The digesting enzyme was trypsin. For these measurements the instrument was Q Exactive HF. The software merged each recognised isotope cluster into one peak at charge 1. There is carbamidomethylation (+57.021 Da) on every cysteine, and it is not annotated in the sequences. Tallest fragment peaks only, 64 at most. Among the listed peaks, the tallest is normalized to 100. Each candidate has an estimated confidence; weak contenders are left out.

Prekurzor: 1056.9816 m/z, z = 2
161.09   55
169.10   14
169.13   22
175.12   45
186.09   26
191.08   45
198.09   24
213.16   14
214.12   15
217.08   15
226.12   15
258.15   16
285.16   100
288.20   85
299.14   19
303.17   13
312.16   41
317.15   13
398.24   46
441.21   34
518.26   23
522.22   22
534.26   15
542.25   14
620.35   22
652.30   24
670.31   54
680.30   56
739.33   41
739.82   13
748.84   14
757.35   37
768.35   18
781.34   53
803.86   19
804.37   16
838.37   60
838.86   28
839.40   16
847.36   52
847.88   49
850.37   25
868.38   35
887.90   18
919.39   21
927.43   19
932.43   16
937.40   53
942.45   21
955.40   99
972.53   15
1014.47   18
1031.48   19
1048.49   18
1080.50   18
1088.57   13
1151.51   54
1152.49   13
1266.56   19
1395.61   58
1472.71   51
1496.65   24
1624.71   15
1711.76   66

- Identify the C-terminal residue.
  That is alanine (A).

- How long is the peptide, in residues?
  The peptide has 21 residues.

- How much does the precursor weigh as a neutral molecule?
  A neutral mass of 2111.949 Da follows from (m/z − 1.00728) × 2.

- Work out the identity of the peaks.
  285.16	y4-H2O
955.40	b9
1711.76	b16
1395.61	b13
680.30	b6
161.09	y2
670.31	int. PVDETQ
1151.51	b11
781.34	b7
937.40	b9-H2O
847.36	b16-H2O^2
847.88	b16-NH3^2
312.16	int. PVD
868.38	b8
850.37	b8-H2O
1496.65	b14
652.30	a6
522.22	b4
1266.56	b12
803.86	b15-H2O^2
299.14	int. TQS-H2O
1048.49	p-NH3^2
932.43	b18-H2O^2
258.15	int. SVA
1624.71	b15
226.12	b2-H2O
214.12	y3-H2O
542.25	int. PVDET
748.84	b14^2
303.17	y4
739.82	b14-H2O^2
317.15	int. TQS

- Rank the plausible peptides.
    DKYDSATSSPVDETQSVAAAA (0.99)

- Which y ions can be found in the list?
  y2 and y4.

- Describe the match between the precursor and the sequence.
  The mass error is -0.4 ppm, as the calculated m/z is 1056.9820.

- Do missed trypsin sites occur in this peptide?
  1 skipped, after K2.